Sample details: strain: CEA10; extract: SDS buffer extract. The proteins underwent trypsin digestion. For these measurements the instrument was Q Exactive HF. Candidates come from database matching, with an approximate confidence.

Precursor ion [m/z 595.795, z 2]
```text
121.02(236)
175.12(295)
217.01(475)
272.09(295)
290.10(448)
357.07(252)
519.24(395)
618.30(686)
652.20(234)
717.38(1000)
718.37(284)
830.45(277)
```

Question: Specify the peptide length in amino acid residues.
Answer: Peptide length = 11 residues.

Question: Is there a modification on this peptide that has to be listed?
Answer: Yes, as follows: carbamidomethylation on C9.

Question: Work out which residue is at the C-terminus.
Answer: R (arginine).

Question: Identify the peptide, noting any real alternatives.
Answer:
#1 SSDALVVSC[+57.0215]PR [0.99]

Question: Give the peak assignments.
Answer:
175.12,y1+
272.09,b3-H2O+
290.10,b3+
519.24,y4+
618.30,y5+
717.38,y6+
830.45,y7+

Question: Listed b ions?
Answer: b3.

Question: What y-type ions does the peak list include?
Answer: y1, y4, y5, y6 and y7.

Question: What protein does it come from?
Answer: Nuclear envelope pore membrane protein (KXV57_000708, A0A9P8N7Y0), residues 300 to 310.